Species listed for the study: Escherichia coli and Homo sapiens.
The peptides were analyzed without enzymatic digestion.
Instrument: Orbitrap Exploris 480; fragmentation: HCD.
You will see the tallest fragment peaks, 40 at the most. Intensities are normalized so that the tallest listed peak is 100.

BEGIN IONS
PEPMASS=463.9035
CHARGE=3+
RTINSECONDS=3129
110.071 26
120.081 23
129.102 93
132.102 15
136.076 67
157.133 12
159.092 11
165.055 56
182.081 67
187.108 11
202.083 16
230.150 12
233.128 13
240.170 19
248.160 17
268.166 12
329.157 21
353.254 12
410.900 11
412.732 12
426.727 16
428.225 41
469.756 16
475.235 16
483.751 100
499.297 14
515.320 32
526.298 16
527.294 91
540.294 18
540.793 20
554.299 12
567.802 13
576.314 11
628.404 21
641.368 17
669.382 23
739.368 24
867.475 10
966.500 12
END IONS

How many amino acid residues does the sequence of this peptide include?
11 residues long.

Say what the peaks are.
imm H 110.071
imm Y 136.076
y1 182.081
b2 202.083
b7²⁺ 426.727
b8-NH3²⁺ 475.235
b8²⁺ 483.751
b9²⁺ 540.294
b9²⁺ isotope 540.793
b6 739.368
b8 966.500

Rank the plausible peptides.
{"SNMLRHLNLEY": 0.99}

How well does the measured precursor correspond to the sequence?
The calculated m/z comes out at 463.9030, for an error of +1.2 ppm.